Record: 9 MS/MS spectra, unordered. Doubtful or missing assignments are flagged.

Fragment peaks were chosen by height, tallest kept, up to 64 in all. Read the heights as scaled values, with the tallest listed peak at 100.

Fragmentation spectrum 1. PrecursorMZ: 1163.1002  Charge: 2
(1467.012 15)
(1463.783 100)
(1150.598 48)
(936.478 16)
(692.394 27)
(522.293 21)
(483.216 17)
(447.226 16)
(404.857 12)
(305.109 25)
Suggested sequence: DLGGGTFDVSLLTIEDGIFEVK
Confidence in the match: possible, 60%
Fragment ions: 447.226 int. GIFE; 483.216 b6-H2O; 522.293 y4; 692.394 y6; 936.478 y8; 1150.598 y10; 1463.783 y13

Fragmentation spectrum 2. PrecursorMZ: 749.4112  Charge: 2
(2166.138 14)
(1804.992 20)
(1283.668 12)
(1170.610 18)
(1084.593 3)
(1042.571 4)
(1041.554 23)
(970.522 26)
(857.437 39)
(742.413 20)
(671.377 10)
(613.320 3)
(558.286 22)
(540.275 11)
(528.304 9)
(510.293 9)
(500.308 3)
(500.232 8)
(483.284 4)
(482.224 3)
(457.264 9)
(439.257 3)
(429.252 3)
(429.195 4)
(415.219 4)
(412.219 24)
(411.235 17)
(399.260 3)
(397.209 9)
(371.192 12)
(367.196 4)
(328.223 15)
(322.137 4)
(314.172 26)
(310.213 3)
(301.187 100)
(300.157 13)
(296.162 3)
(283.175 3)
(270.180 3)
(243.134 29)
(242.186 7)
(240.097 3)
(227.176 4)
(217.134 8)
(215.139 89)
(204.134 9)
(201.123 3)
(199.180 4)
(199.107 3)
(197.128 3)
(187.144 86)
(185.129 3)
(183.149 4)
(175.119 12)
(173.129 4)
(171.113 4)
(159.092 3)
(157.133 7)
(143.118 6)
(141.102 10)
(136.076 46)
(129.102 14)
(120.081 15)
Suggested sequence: no reliable match

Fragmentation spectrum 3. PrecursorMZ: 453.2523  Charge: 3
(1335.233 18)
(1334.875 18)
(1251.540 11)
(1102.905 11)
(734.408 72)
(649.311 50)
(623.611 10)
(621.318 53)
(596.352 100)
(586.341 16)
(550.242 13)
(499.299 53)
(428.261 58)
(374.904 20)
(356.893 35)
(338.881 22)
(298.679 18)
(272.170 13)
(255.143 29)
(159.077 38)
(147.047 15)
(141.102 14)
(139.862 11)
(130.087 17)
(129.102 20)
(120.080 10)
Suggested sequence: DADIIVIPAGVPR + a sodium ion in place of a proton (+21.982 Da) (site open)
Confidence in the match: probable, 90%
Fragment ions: 159.077 a2; 255.143 y2-NH3; 272.170 y2; 298.679 y6²⁺; 428.261 y4; 499.299 y5; 550.242 b5; 586.341 y11²⁺; 596.352 y6; 621.318 a6; 649.311 b6

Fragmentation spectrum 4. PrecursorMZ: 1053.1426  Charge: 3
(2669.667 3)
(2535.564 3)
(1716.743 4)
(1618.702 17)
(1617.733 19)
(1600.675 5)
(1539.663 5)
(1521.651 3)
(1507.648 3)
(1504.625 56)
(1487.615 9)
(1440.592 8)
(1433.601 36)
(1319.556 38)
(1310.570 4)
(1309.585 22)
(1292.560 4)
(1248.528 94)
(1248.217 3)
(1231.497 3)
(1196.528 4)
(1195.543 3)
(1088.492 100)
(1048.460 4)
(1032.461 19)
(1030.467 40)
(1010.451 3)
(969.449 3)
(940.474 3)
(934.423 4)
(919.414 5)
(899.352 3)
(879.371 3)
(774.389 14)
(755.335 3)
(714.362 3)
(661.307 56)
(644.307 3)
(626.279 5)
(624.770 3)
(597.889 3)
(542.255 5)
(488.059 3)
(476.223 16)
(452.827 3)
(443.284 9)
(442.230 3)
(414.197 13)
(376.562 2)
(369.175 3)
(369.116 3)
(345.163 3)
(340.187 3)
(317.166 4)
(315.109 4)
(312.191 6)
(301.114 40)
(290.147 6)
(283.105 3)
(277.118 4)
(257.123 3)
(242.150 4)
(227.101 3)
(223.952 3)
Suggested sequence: DGQLQTFEEFGGMVLANAC(cam)GPC(cam)IGQWDR as its M+1 isotope
Confidence in the match: confident, 99%
Share of listed intensity explained: 77%
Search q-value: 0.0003
Fragment ions: 242.150 int. QL; 257.123 int. ANA; 277.118 int. FE; 283.105 b3-H2O; 290.147 y2; 301.114 b3; 414.197 b4; 476.223 y3; 542.255 b5; 624.770 y10²⁺; 626.279 b6-NH3; 661.307 y5; 774.389 y6; 919.414 b8; 934.423 y7; 1048.460 b9; 1088.492 y9; 1195.543 b10; 1231.497 y10-NH3; 1248.528 y10; 1292.560 b12-NH3; 1309.585 b12; 1319.556 y11; 1433.601 y12; 1440.592 b13; 1487.615 y13-NH3; 1504.625 y13; 1521.651 b14-H2O; 1539.663 b14; 1600.675 y14-NH3; 1617.733 y14

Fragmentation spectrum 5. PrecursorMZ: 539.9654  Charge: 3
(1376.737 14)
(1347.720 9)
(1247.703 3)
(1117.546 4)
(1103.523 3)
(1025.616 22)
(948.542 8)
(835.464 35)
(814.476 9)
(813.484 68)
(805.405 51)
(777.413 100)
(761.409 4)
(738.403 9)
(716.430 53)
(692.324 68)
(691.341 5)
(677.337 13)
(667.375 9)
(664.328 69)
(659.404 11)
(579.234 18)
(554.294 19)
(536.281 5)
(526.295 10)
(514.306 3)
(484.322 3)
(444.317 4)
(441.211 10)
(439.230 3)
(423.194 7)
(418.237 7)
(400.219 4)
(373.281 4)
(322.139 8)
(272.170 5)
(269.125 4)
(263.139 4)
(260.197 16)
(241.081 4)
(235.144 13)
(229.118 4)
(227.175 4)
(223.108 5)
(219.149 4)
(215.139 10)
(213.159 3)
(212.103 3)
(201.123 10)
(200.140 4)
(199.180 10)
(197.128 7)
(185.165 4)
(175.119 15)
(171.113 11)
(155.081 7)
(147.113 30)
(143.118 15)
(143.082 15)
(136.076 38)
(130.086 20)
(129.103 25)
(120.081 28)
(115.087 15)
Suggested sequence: AAVEEGILPGGGTALIK with a sodium ion in place of a proton (+21.982 Da); the site is not settled
Confidence in the match: probable, 90%
Fragment ions: 115.087 a2; 129.103 y1-H2O; 130.086 y1-NH3; 143.082 b2; 147.113 y1; 212.103 int. PGG; 260.197 y2; 269.125 int. PGGG; 322.139 int. E(na)GI; 373.281 y3; 441.211 int. PGGGTA; 444.317 y4; 579.234 b6; 659.404 y7; 664.328 a7; 692.324 b7; 716.430 y8; 738.403 y15²⁺; 777.413 a8; 805.405 b8; 813.484 y9; 1247.703 y13; 1376.737 y14

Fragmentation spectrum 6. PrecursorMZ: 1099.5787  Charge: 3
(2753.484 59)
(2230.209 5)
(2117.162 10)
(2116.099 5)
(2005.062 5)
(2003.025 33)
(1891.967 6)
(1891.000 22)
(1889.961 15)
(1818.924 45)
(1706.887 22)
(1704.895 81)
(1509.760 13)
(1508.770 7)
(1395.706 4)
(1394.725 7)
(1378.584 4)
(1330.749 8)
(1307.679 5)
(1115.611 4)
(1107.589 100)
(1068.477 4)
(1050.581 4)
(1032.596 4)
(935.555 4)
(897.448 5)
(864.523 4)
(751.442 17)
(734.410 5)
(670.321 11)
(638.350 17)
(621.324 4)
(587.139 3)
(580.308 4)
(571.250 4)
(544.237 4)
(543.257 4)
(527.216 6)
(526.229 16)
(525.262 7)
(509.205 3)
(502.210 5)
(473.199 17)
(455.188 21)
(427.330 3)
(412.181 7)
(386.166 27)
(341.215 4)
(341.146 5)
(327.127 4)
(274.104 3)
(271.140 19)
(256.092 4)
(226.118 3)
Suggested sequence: (cam)-AAADSAPEANLLIIANPVNSTVPIC(cam)AEVYKK
Confidence in the match: unlikely, 35%
Fragment ions: 256.092 int. ADS-H2O; 271.140 b3; 274.104 int. ADS; 341.215 int. NLL; 386.166 b4; 412.181 int. PEAN; 455.188 b5-H2O; 473.199 b5; 525.262 int. PEANL; 526.229 b6-H2O; 544.237 b6; 571.250 int. PIC(cam)AE; 638.350 int. PEANLL; 670.321 int. PIC(cam)AEV; 897.448 y7; 1068.477 b11; 1107.589 y9; 1307.679 y11; 1394.725 y12; 1508.770 y13; 1704.895 y15; 1818.924 y16; 1889.961 y17; 2003.025 y18; 2753.484 y25

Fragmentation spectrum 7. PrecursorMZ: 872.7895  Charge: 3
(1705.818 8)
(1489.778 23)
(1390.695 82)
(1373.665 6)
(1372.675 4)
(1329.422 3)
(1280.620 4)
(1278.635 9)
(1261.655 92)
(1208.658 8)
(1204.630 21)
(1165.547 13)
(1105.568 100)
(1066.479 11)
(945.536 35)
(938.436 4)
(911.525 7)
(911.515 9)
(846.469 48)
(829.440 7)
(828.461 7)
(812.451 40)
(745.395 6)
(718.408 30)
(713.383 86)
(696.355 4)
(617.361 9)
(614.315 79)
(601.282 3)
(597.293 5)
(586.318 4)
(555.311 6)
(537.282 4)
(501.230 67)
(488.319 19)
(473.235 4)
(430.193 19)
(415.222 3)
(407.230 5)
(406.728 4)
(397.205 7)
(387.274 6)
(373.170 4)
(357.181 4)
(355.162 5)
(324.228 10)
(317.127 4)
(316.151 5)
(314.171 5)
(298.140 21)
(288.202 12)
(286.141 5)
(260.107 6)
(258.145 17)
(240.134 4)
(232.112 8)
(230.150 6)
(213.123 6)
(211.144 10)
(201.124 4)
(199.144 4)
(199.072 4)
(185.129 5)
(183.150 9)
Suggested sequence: (cam)-VTDGALVVVDTVEGVC(cam)VQTETVLR
Confidence in the match: likely, 75%
Fragment ions: 185.129 int. AL; 199.144 int. VV; 201.124 int. TV; 230.150 a2; 232.112 int. VC(cam)-CO; 240.134 b2-H2O; 258.145 b2; 260.107 int. VC(cam); 286.141 int. VEG; 288.202 y2; 298.140 int. VDT-H2O; 314.171 int. VVD; 316.151 int. VDT; 317.127 int. GVC(cam); 355.162 b3-H2O; 373.170 b3; 387.274 y3; 415.222 y7-NH3²⁺; 430.193 b4; 473.235 a5; 488.319 y4; 501.230 b5; 586.318 a6; 614.315 b6; 617.361 y5; 713.383 b7; 718.408 y6; 745.395 y13²⁺; 812.451 b8; 828.461 y7-H2O; 829.440 y7-NH3; 846.469 y7; 911.515 b9; 945.536 y8; 1105.568 y9; 1204.630 y10; 1208.658 b12-H2O; 1261.655 y11; 1373.665 y12-NH3; 1390.695 y12; 1489.778 y13

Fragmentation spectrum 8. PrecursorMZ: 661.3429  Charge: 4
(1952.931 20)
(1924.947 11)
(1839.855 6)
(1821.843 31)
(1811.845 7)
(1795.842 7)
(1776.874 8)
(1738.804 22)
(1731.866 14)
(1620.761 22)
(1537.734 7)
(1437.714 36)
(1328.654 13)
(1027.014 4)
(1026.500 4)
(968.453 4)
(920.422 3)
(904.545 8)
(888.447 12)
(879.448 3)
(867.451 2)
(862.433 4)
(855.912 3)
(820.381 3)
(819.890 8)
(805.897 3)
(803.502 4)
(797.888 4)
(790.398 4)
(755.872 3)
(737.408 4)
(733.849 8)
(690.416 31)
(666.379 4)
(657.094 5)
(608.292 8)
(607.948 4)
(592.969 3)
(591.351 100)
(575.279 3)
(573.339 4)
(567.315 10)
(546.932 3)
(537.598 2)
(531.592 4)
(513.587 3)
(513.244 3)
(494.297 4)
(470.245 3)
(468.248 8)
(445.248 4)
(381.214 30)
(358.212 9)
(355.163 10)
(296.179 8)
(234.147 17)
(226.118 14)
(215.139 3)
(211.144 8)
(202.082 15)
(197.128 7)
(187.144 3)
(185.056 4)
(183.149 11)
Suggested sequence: SNPQELVVPVIGGHSGETIVPLFSK and a calcium ion in place of two protons (+37.947 Da), position not fixed by the fragments
Confidence in the match: probable, 90%
Fragment ions: 183.149 int. PL-CO; 185.056 b2-NH3; 187.144 int. TI-CO; 197.128 int. VP; 202.082 b2; 211.144 int. PL; 215.139 int. TI; 226.118 int. PQ; 234.147 y2; 296.179 y5²⁺; 355.163 int. PQE; 358.212 int. PLF; 381.214 y3; 468.248 int. PQEL; 494.297 y4; 567.315 int. PQELV; 573.339 y5-H2O; 591.351 y5; 608.292 y11²⁺; 657.094 precursor-NH3⁴⁺; 666.379 int. PQELVV; 690.416 y6; 733.849 y14²⁺; 790.398 y15²⁺; 803.502 y7; 867.451 b8; 879.448 y17-H2O²⁺; 888.447 y17²⁺; 904.545 y8; 920.422 b18²⁺; 968.453 b19-NH3²⁺; 1026.500 b20²⁺; 1738.804 b17; 1811.845 a18; 1821.843 b18-H2O; 1839.855 b18; 1924.947 a19; 1952.931 b19

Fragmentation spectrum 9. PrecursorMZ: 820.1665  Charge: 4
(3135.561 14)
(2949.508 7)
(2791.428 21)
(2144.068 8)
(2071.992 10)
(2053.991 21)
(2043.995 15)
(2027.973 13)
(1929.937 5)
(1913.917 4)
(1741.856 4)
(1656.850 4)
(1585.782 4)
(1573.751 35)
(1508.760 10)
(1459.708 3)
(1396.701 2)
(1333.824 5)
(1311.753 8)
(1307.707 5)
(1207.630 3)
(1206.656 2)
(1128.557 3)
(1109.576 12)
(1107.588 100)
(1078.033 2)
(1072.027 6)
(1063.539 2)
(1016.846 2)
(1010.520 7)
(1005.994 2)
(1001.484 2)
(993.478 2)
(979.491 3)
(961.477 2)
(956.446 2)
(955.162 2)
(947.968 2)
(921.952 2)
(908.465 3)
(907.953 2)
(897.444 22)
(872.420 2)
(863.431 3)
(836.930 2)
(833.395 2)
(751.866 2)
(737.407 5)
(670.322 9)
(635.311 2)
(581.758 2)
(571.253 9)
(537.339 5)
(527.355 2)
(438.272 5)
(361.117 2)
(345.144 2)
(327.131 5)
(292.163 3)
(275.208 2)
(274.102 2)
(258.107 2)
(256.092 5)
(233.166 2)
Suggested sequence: AAADSAPEANLLIIANPVNSTVPIC(cam)AEVYKK + a calcium ion in place of two protons (+37.947 Da) (site open)
Confidence in the match: probable, 90%
Fragment ions: 256.092 int. ADS-H2O; 258.107 int. AAD; 274.102 int. ADS; 275.208 y2; 292.163 int. YK; 361.117 int. C(cam)AE; 438.272 y3; 537.339 y4; 571.253 int. PIC(cam)AE; 670.322 int. PIC(cam)AEV; 737.407 y6; 897.444 y7; 1010.520 y8; 1107.588 y9; 1206.656 y10; 1307.707 y11; 1459.708 b15; 1508.760 y13; 1573.751 b16; 2043.995 a21; 2053.991 b21-H2O; 2071.992 b21; 2791.428 y25; 2949.508 y27; 3135.561 y29

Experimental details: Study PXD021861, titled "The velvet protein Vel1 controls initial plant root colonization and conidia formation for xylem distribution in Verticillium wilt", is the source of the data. Species sampled: Verticillium dahliae JR2. Protein cleavage by trypsin. Acquisition was done on Q Exactive HF. Processing: isotope clusters collapsed and converted to charge 1; other peaks left as measured.